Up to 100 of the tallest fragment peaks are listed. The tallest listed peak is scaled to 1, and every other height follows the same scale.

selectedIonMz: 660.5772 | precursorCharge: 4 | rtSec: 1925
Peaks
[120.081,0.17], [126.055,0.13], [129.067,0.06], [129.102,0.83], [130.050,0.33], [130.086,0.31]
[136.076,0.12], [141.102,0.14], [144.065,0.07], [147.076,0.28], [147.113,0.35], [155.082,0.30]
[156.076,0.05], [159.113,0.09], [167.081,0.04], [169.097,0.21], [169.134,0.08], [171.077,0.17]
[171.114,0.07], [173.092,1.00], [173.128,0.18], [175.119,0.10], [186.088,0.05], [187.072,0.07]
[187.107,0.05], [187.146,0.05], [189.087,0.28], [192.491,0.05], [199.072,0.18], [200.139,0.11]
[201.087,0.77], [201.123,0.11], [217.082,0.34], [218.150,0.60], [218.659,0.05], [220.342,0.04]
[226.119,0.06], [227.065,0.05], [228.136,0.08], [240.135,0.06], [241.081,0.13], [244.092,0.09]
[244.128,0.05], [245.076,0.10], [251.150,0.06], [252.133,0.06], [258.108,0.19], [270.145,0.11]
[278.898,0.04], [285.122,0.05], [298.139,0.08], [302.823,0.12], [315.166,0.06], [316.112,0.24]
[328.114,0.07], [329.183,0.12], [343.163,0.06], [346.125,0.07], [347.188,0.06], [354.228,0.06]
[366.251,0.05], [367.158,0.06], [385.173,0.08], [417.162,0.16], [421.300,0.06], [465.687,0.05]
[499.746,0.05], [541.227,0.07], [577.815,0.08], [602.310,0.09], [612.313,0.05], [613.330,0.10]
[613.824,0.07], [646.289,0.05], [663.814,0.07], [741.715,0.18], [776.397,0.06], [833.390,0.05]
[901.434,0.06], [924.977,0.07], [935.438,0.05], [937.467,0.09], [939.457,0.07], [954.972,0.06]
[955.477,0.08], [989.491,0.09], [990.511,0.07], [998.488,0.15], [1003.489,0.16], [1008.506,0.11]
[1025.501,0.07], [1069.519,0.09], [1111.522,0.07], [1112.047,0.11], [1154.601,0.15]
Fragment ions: 147.113 y1 +K, 218.150 y2 +A, 347.188 y3 +E, 602.310 y6 +PSA, 1154.601 y11, 577.815 y11++, 613.330 y12++ +A, 741.715 y22+++, 201.087 b2 +AE, 316.112 b3 +D, 417.162 b4 +T, 1111.522 b22++, 129.102 y1-H2O, 130.086 y1-NH3, 200.139 y2-H2O, 201.123 y2-NH3, 329.183 y3-H2O, 244.128 y5-H2O++, 173.092 a2, 252.133 int TPA-H2O, 258.108 int EAG, 270.145 int TPA, 298.139 int EAP, 328.114 int EDT-H2O, 346.125 int EDT, 385.173 int DTPA
Plausible peptides:
1) AEDTPAVSRTEAGEAPVERAPSAEAK, 0.90
PTMs: none | Molecular formula: C109H179N33O43 | Calculated mass: 2638.2835 Da | Precursor mass error: -1.4 ppm | Matched intensity: 47% | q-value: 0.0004 | Precursor neutral mass: 2638.280 Da

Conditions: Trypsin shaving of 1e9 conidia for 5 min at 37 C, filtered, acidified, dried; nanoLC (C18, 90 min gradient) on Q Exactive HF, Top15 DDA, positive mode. Conditions of this sample: material: conidial surface peptides (trypsin shaving); medium: potato dextrose agar. Protein digestion was performed with trypsin. Instrument of acquisition: Q Exactive HF.